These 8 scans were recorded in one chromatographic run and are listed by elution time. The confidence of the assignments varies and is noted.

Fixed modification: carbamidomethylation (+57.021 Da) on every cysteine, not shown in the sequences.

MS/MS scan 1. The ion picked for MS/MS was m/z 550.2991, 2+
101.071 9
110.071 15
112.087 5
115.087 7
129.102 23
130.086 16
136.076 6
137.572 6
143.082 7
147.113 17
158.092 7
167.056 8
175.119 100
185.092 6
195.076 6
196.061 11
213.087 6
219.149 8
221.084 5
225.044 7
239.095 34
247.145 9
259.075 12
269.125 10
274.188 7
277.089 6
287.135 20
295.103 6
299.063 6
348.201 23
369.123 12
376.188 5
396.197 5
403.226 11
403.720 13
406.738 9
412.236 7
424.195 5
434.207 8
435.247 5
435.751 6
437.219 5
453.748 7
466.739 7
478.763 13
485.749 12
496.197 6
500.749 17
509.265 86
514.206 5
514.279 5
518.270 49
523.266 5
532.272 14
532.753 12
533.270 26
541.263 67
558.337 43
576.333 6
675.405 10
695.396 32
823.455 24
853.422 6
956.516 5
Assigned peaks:
147.113 → y1 +K
576.333 → y6
675.405 → y7 +V
406.738 → y8++ +H
435.247 → y9++ +G
956.516 → y10 +S
478.763 → y10++
514.279 → y11++ +A
143.082 → b2 +AA
287.135 → b4 +SG
424.195 → b5 +H
523.266 → b6 +V
853.422 → b10
129.102 → y1-H2O
130.086 → y1-NH3
269.125 → b4-H2O
115.087 → a2
396.197 → a5
110.071 → H immonium
435.751 → y9++ iso1
Best candidate: AASGHVATTGVK via the M+1 peak, probability 0.99

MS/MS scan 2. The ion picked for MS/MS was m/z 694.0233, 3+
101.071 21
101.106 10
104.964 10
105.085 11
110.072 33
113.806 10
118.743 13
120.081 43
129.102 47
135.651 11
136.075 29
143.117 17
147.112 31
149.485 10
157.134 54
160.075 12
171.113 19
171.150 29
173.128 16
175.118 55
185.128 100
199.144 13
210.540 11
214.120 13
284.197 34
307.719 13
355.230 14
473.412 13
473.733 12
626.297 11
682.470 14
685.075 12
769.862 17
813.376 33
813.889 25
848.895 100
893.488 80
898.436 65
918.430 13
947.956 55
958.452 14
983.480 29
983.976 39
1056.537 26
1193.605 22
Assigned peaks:
175.118 → y1 +R
893.488 → y7
1056.537 → y8 +Y
1193.605 → y9 +H
769.862 → y12++ +SEE
813.376 → y13++ +S
848.895 → y14++ +A
898.436 → y15++ +V
947.956 → y16++ +V
983.480 → y17++ +A
185.128 → b2 +IA
284.197 → b3 +V
157.134 → a2
143.117 → internal-AV-CO
171.113 → internal-AV
171.150 → internal-VV-CO
199.144 → internal-VV
110.072 → H immonium
136.075 → Y immonium
983.976 → y17++ iso1
Best candidate: IAVVASSEEHYPELHLER via the M+1 peak, probability 0.99

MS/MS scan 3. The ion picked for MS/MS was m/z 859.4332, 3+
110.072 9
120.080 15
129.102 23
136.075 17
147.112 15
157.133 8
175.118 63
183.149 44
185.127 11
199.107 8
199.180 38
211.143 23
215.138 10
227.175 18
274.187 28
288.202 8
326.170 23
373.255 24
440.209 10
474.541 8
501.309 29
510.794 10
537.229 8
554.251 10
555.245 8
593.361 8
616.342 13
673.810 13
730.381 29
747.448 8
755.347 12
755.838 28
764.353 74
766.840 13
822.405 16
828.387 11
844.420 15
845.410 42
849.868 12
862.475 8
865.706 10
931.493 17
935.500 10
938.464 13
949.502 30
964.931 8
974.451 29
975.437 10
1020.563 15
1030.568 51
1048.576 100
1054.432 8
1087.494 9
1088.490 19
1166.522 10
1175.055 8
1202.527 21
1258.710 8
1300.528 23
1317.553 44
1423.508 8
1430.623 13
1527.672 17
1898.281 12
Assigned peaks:
175.118 → y1 +R
274.187 → y2 +V
373.255 → y3 +V
501.309 → y4 +Q
616.342 → y5 +N(deam)
730.381 → y6 +N
845.410 → y7 +D
974.451 → y8 +E
1088.490 → y9 +N
1202.527 → y10 +N
1317.553 → y11 +D
764.353 → y13++ +PI
1175.055 → y21++
227.175 → b2 +LI
747.448 → b7
862.475 → b8 +D
949.502 → b9 +S
1048.576 → b10 +V
1258.710 → b12 +PI
828.387 → y7-NH3
1300.528 → y11-NH3
755.347 → y13-H2O++
755.838 → y13-NH3++
593.361 → b6-NH3
931.493 → b9-H2O
1030.568 → b10-H2O
199.180 → a2
183.149 → internal-PI-CO
211.143 → internal-PI
326.170 → internal-PID
440.209 → internal-PIDN
554.251 → internal-PIDNN
110.072 → H immonium
Best candidate: LIGNLVHDSVPIDNNEDNN(deam)QVVR via the M+1 peak, probability 0.85; else something unlisted, probability 0.15

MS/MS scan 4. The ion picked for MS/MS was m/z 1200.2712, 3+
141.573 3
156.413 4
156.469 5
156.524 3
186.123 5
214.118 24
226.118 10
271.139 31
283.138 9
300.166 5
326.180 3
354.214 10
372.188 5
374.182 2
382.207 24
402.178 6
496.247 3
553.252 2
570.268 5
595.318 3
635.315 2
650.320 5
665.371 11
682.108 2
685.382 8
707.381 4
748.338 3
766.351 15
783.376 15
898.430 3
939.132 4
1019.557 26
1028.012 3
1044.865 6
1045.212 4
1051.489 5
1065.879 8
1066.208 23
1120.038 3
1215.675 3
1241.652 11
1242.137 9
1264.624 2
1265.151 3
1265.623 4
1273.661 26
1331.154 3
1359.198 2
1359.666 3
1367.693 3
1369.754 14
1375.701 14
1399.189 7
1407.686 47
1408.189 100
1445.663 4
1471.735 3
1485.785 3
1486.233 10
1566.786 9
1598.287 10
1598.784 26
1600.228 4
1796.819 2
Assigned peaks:
665.371 → y7
1019.557 → y11
1215.675 → y13 +PV
1369.754 → y15 +PG
685.382 → y15++
1028.012 → y21++
1331.154 → y27++
1359.666 → y28++ +G
1408.189 → y29++ +P
1486.233 → y31++ +GV
1598.784 → y33++ +PQ
214.118 → b2 +NV
271.139 → b3 +G
402.178 → b4 +M
783.376 → b8
1051.489 → b11 +PGN
326.180 → y3-NH3
1265.623 → y26-NH3++
1399.189 → y29-H2O++
1566.786 → y33-CH4SO++
766.351 → b8-NH3
186.123 → a2
374.182 → a4
226.118 → internal-PQ
283.138 → internal-PQG
382.207 → internal-PQGV
Best candidate: NVGMPQGVPGNPPLGQHGQSM(ox)Q(deam)PGPVPGSLPAGPPAR via the M+1 peak, probability 0.30; else NVGMPQGVPGNPPLGQHGQ(deam)SM(ox)QPGPVPGSLPAGPPAR via the M+1 peak, probability 0.25; else NVGMPQGVPGN(deam)PPLGQHGQSM(ox)QPGPVPGSLPAGPPAR via the M+1 peak, probability 0.15; else NVGMPQGVPGNPPLGQHGQSM(ox)QPGPVPGSLPAGPPAR via the M+2 peak, probability 0.10; else something unlisted, probability 0.20

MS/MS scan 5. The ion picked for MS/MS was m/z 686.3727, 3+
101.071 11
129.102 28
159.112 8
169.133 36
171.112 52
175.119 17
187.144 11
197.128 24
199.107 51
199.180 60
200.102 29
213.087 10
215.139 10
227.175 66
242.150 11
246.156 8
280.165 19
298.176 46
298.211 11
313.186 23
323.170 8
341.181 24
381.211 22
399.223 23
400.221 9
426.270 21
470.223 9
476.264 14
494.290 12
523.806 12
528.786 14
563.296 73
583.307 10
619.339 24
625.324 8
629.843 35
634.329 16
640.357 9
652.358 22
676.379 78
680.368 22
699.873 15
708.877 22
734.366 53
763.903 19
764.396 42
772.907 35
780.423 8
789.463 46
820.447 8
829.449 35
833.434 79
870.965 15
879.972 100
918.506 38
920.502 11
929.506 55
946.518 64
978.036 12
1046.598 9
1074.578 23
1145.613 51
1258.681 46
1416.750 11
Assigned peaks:
175.119 → y1 +R
246.156 → y2 +A
476.264 → y4 +MV
563.296 → y5 +S
676.379 → y6 +I
789.463 → y7 +I
918.506 → y8 +E
1046.598 → y9 +K
523.806 → y9++
1258.681 → y11 +PD
629.843 → y11++
680.368 → y12++ +T
1416.750 → y13 +G
708.877 → y13++
772.907 → y14++ +Q
829.449 → y15++ +I
879.972 → y16++ +T
929.506 → y17++ +V
978.036 → y18++ +P
652.358 → y18+++
199.107 → b2 +TP
298.176 → b3 +V
399.223 → b4 +T
634.329 → b12++
699.873 → y13-H2O++
763.903 → y14-H2O++
764.396 → y14-NH3++
820.447 → y15-H2O++
870.965 → y16-H2O++
920.502 → y17-H2O++
280.165 → b3-H2O
381.211 → b4-H2O
780.423 → b8-H2O
625.324 → b12-H2O++
171.112 → a2
169.133 → internal-PV-CO
187.144 → internal-TI-CO
197.128 → internal-PV
199.180 → internal-II-CO
213.087 → internal-PD
215.139 → internal-TI
227.175 → internal-II
242.150 → internal-IQ
341.181 → internal-PDK
400.221 → internal-TIQG
470.223 → internal-PDKE
583.307 → internal-PDKEI
101.071 → Q immonium
Best candidate: TPVTIQGTPDKEIISMVAR via the M+1 peak, probability 0.90

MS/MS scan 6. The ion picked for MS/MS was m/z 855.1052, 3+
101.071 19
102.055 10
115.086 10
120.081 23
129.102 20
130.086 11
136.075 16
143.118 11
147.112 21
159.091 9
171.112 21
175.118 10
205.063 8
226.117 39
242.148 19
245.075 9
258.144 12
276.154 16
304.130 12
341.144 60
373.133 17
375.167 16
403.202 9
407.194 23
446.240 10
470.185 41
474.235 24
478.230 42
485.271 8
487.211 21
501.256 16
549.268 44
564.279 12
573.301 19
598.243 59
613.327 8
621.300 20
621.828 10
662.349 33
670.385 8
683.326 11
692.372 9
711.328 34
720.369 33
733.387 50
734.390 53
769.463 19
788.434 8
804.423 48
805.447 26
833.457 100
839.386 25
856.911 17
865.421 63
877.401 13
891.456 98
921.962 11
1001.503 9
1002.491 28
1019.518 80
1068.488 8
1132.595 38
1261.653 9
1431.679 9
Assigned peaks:
147.112 → y1 +K
276.154 → y2 +E
407.194 → y3 +M
478.230 → y4 +A
549.268 → y5 +A
662.349 → y6 +L
733.387 → y7 +A
804.423 → y8 +A
891.456 → y9 +S
1019.518 → y10 +Q
1132.595 → y11 +L
865.421 → y16++
921.962 → y17++ +L
171.112 → b2 +VA
474.235 → b5 +VGM(ox)
573.301 → b6 +V
720.369 → b7 +F
833.457 → b8 +L
129.102 → y1-H2O
130.086 → y1-NH3
258.144 → y2-H2O
1001.503 → y10-H2O
1002.491 → y10-NH3
501.256 → y10-H2O++
621.828 → y12-H2O++
856.911 → y16-NH3++
143.118 → a2
446.240 → a5
692.372 → a7
205.063 → internal-GM(ox)
226.117 → internal-PQ
242.148 → internal-QL
245.075 → internal-DE
304.130 → internal-VGM(ox)
341.144 → internal-PQD
373.133 → internal-QDE
375.167 → internal-AVGM(ox)
403.202 → internal-VGM(ox)V
470.185 → internal-PQDE
598.243 → internal-PQDEQ
711.328 → internal-PQDEQL
101.071 → Q immonium
102.055 → E immonium
120.081 → F immonium
734.390 → y7 iso1
Best candidate: VAVGM(ox)VFLPQDEQLQSAALAAMEK via the M+1 peak, probability 0.99

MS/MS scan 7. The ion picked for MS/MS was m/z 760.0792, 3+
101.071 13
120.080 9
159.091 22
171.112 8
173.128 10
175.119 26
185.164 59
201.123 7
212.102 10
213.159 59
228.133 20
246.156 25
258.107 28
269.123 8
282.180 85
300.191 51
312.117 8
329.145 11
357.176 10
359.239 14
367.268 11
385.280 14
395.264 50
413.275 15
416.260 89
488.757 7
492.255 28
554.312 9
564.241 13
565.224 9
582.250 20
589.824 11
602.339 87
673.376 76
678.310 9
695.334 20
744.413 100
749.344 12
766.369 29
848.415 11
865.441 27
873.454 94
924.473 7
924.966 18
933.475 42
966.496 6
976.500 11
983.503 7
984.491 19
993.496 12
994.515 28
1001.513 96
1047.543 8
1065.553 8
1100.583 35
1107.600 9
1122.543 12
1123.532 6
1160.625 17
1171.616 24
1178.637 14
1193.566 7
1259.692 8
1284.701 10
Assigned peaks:
175.119 → y1 +R
246.156 → y2 +A
359.239 → y3 +L
416.260 → y4 +G
602.339 → y5 +W
673.376 → y6 +A
744.413 → y7 +A
873.454 → y8 +E
1001.513 → y9 +Q
1100.583 → y10 +V
1171.616 → y11 +A
1284.701 → y12 +L
933.475 → y18++
213.159 → b2 +VI
300.191 → b3 +S
413.275 → b4 +I
994.515 → b10
1107.600 → b11 +L
1178.637 → b12 +A
983.503 → y9-H2O
984.491 → y9-NH3
492.255 → y9-H2O++
924.473 → y18-H2O++
924.966 → y18-NH3++
282.180 → b3-H2O
395.264 → b4-H2O
976.500 → b10-H2O
1160.625 → b12-H2O
1259.692 → b13-H2O
185.164 → a2
385.280 → a4
171.112 → internal-AV
173.128 → internal-IS-CO
201.123 → internal-IS
212.102 → internal-PN
228.133 → internal-VQ
258.107 → internal-QE
269.123 → internal-PNG
329.145 → internal-QEA
357.176 → internal-VQE
582.250 → internal-PNGPSE
101.071 → Q immonium
159.091 → W immonium
Best candidate: VISIPNGPSELAVQEAAWGLAR, probability 0.99

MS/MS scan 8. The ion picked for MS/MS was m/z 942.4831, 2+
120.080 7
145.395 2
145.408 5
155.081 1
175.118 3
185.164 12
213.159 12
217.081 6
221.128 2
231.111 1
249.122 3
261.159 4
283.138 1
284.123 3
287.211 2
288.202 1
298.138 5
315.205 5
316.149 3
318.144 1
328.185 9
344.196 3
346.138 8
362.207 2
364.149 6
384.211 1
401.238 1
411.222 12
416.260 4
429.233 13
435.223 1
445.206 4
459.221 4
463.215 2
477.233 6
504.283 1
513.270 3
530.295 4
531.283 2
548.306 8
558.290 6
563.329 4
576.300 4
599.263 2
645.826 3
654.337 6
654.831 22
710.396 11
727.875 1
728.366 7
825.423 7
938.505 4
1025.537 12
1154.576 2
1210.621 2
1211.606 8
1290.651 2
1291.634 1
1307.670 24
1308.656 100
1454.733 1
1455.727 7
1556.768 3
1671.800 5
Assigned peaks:
175.118 → y1 +R
288.202 → y2 +L
416.260 → y4 +GA
563.329 → y5 +F
710.396 → y6 +F
825.423 → y7 +D
938.505 → y8 +I
1025.537 → y9 +S
513.270 → y9++
1154.576 → y10 +Q(deam)
1211.606 → y11 +G
1308.656 → y12 +P
654.831 → y12++
1455.727 → y13 +F
728.366 → y13++
1556.768 → y14 +T
1671.800 → y15 +D
213.159 → b2 +LV
328.185 → b3 +D
429.233 → b4 +T
576.300 → b5 +F
1290.651 → y12-H2O
1291.634 → y12-NH3
645.826 → y12-H2O++
411.222 → b4-H2O
558.290 → b5-H2O
185.164 → a2
401.238 → a4
548.306 → a5
155.081 → internal-PG
217.081 → internal-DT
221.128 → internal-TF-CO
231.111 → internal-TF-H2O
249.122 → internal-TF
284.123 → internal-PGQ(deam)
298.138 → internal-VDT-H2O
316.149 → internal-VDT
346.138 → internal-DTF-H2O
364.149 → internal-DTF
463.215 → internal-VDTF
599.263 → internal-PGQ(deam)SID
120.080 → F immonium
Best candidate: LVDTFPGQ(deam)SIDFFGALR, probability 0.99

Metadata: This one is from Marchantia polymorpha. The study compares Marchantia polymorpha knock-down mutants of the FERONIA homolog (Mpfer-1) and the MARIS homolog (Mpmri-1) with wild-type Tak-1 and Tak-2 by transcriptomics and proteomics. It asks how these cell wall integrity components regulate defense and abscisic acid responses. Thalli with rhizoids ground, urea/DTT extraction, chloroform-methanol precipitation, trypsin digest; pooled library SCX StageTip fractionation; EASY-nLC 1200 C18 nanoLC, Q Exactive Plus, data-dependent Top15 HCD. The sample: run type: fraction series; material: thallus with rhizoids; pooled conditions: Tak-1, Tak-2, Mpfer-1, Mpmri-1; extract: strong cation exchange fractionation; fraction: SCX fraction 8. Proteins were digested with trypsin. The instrument was Q Exactive Plus, and the fragmentation method was HCD.